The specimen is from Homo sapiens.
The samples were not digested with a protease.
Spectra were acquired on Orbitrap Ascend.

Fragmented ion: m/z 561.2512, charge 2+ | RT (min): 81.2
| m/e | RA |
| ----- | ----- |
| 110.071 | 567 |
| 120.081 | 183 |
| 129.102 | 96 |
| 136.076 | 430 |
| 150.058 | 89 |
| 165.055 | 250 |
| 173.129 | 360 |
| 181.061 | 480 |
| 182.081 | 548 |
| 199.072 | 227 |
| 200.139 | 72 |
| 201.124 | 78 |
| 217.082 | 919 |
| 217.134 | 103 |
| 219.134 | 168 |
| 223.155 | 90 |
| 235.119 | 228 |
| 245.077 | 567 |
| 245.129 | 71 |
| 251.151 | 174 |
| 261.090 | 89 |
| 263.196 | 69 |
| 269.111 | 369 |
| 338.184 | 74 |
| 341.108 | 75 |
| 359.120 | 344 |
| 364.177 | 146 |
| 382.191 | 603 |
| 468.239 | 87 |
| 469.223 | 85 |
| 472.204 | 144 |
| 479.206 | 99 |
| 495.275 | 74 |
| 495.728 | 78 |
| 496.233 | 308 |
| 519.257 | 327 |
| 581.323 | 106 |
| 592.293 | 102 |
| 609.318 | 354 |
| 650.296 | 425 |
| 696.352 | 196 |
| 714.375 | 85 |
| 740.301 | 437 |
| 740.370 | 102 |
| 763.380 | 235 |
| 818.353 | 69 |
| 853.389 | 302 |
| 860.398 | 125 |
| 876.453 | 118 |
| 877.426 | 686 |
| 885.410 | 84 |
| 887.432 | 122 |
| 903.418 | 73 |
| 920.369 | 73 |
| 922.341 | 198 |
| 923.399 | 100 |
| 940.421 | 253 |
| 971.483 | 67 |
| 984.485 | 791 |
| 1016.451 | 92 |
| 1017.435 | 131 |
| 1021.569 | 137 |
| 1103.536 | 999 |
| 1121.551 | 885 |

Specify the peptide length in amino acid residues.
Number of residues: 9.

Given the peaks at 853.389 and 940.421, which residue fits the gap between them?
gap=87.032; residue=serine (S); residue mass=87.032

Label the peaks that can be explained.
y1 +Y	182.081
y2 +S	269.111
y4 +HI	519.257
y5 +M	650.296
y6 +L	763.380
y7 +N	877.426
b2 +DE	245.077
b3 +N	359.120
b4 +L	472.204
b6 +MH	740.301
b7 +I	853.389
b8 +S	940.421
y7-NH3	860.398
b3-H2O	341.108
b8-NH3	923.399
a2	217.082
internal IS-CO	173.129
internal IS	201.124
internal HI-CO	223.155
internal HI	251.151
internal HIS	338.184
internal LMH	382.191
internal MHIS	469.223
internal LMHI	495.275
internal NLMH	496.233
immonium H	110.071
immonium Y	136.076

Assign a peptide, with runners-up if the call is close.
- DENLMHISY 0.99

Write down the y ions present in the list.
y1, y2, y4, y5, y6 and y7.